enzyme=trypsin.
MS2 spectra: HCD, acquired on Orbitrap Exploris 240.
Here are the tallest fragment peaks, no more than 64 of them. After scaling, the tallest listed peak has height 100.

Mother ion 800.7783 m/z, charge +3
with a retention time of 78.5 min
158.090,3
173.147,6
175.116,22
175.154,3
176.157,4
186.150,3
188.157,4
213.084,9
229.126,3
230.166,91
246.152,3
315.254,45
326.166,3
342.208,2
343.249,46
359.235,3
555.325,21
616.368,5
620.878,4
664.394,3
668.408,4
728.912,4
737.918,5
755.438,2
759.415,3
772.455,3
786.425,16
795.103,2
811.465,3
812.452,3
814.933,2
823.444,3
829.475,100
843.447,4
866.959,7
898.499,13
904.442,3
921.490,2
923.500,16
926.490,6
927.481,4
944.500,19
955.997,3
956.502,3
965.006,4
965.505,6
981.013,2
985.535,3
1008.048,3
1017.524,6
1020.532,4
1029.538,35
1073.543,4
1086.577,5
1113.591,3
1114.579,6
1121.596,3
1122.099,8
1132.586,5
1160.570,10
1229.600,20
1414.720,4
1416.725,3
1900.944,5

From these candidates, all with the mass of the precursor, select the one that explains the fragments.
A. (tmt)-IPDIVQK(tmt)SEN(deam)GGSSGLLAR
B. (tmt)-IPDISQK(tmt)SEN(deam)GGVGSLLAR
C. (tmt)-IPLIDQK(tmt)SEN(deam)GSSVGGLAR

B, sequence (tmt)-IPDISQK(tmt)SEN(deam)GGVGSLLAR.

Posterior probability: 0.99
Assignments:
175.116  y1+
246.152  y2+
359.235  y3+
616.368  y6+
772.455  y8+
829.475  y9+
944.500  y10+
1073.543  y11+
1160.570  y12+
759.415  y13++
823.444  y14++
866.959  y15++
923.500  y16++
981.013  y17++
1029.538  y18++
343.249  b1+
555.325  b3+
668.408  b4+
755.438  b5+
620.878  b7++
664.394  b8++
728.912  b9++
786.425  b10++
814.933  b11++
843.447  b12++
921.490  b14++
965.006  b15++
158.090  y1-NH3+
229.126  y2-NH3+
342.208  y3-NH3+
811.465  y9-H2O+
812.452  y9-NH3+
926.490  y10-H2O+
927.481  y10-NH3+
1020.532  y18-H2O++
955.997  b15-H2O++
315.254  a1+
795.103  precursor-NH3+++
213.084  int. PD
326.166  int. PDI
898.499  int. PDISQK(tmt)
230.166  whole tag
956.502  b15-H2O++ isotope
965.505  b15++ isotope